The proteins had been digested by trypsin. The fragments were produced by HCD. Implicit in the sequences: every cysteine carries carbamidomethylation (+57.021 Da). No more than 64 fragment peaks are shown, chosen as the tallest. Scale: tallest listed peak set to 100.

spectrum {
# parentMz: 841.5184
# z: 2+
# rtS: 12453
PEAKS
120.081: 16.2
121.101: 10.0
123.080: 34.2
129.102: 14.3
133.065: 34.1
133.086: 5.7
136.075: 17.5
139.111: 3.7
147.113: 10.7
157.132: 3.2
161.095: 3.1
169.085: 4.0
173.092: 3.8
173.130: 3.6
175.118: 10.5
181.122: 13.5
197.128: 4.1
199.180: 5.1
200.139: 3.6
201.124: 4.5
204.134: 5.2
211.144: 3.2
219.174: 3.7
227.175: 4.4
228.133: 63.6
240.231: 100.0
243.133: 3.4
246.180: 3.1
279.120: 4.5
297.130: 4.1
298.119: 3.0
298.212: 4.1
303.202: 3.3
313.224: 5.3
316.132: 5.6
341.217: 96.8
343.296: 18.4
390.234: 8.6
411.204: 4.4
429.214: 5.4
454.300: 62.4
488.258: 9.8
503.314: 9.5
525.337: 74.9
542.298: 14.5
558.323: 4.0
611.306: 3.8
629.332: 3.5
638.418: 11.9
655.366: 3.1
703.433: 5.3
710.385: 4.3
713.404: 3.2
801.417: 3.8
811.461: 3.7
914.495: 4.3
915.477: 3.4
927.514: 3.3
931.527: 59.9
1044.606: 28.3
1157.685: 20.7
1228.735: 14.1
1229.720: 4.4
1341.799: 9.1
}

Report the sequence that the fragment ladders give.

Charge 2+ and m/z 841.5184 put the neutral mass of the precursor at 1681.022 Da.

y series read C-terminus first; origin at water plus a proton (19.018):
y1 147.113: +128.095 = K
y2 204.134: +57.021 = G
y3 303.202: +99.068 = V
y4 390.234: +87.032 = S
y5 503.314: +113.080 = L/I
y7 703.433: +200.119 = a mass that would fit L/I + S, or T + V
y9 931.527: +228.094 = a mass that would fit D + L/I, or E + V, or M + P, or N + N
y10 1044.606: +113.079 = L/I
y11 1157.685: +113.079 = L/I
y12 1228.735: +71.050 = A
What is left from the last y ion to MH+: 453.29 = residues not identified by this step

We read the b series from the N-terminus, starting from a proton (1.007):
b2 228.133: +227.126 = a mass that would fit A + R, or L/I + N, or Q + V
b3 341.217: +113.084 = L/I
b4 454.300: +113.083 = L/I
b5 525.337: +71.037 = A
b6 638.418: +113.081 = L/I

These steps get as far as <227.126>LLALL<228.094><200.119>LSVGK, leaving the gaps open. Any L could be I.

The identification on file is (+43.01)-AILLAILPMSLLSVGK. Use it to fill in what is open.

Gap 227.126 -> (+43.01)-AI (227.127)
Gap 228.094 -> PM (228.093)
Gap 200.119 -> SL (200.116)
Its calculated mass is 1681.021 Da, and the precursor gives 1681.022.

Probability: 99%
Peaks accounted for: 147.113 y1; 204.134 y2; 303.202 y3; 390.234 y4; 503.314 y5; 703.433 y7; 931.527 y9; 1044.606 y10; 1157.685 y11; 1228.735 y12; 1341.799 y13; 228.133 b2; 341.217 b3; 454.300 b4; 525.337 b5; 638.418 b6; 129.102 y1-H2O; 914.495 y9-NH3; 200.139 a2; 313.224 a3; 173.130 internal-SL-CO; 199.180 internal-IL-CO; 201.124 internal-SL; 211.144 internal-LP; 227.175 internal-IL; 298.119 internal-PMS-H2O; 298.212 internal-LLA; 316.132 internal-PMS; 429.214 internal-LPMS; 542.298 internal-PMSLL; 629.332 internal-PMSLLS